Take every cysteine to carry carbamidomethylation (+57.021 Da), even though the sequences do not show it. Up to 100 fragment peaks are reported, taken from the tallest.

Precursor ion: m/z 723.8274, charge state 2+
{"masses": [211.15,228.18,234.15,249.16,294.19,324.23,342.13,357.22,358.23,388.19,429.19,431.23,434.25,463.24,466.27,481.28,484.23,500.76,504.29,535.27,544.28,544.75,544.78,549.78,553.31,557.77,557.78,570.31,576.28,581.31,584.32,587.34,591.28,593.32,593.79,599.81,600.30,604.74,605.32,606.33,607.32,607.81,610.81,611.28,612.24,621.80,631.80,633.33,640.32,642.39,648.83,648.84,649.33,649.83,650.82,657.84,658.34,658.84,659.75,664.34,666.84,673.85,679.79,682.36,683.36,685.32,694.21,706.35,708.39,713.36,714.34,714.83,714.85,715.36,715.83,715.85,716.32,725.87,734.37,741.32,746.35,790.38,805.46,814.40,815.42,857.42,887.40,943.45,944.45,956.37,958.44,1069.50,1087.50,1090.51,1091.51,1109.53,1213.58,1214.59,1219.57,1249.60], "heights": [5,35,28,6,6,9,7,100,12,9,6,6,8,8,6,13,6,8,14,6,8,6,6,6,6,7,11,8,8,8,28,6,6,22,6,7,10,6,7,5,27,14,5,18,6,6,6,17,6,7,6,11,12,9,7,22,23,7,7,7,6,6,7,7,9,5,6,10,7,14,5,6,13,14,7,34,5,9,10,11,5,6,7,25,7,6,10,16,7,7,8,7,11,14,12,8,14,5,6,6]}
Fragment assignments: 234.15 [y2] | 584.32 [y5] | 713.36 [y6] | 814.40 [y7] | 943.45 [y8] | 1090.51 [y9] | 1219.57 [y10] | 666.84 [y11²⁺] | 228.18 [b2] | 357.22 [b3] | 504.29 [b4] | 633.33 [b5] | 734.37 [b6] | 557.78 [b9²⁺] | 1213.58 [b10] | 607.32 [b10²⁺] | 211.15 [b2-NH3] | 605.32 [a5] | 706.35 [a6] | 657.84 [b11²⁺ or y11-H2O²⁺] | 714.85 [prec-H2O²⁺] | 358.23 [b3 M+1] | 714.34 [y6 M+1] | 815.42 [y7 M+1] | 944.45 [y8 M+1] | 1214.59 [b10 M+1]
Putative peptide: NLEFETEHNVTN 99%
Matched intensity: 43%
Bond coverage: 9 of 11
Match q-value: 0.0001
Source protein: Kinetochore protein NDC80 (NDC80, P40460)
Species: Saccharomyces cerevisiae
Order not fixed by the main ion series: H8-N9, T11-N12

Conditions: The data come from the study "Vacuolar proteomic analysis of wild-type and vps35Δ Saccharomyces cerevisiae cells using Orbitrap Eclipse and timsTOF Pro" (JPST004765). Organism of origin: Saccharomyces cerevisiae. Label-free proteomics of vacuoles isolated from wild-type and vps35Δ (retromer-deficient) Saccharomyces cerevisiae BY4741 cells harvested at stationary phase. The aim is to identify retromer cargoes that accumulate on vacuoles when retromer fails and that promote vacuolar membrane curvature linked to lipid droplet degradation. Conditions of this sample: strain: BY4741; material: isolated vacuoles; genotype: vps35 deletion; time: stationary phase. The digesting enzyme was trypsin. Low-resolution MS/MS; allow 0.5 m/z on fragment masses.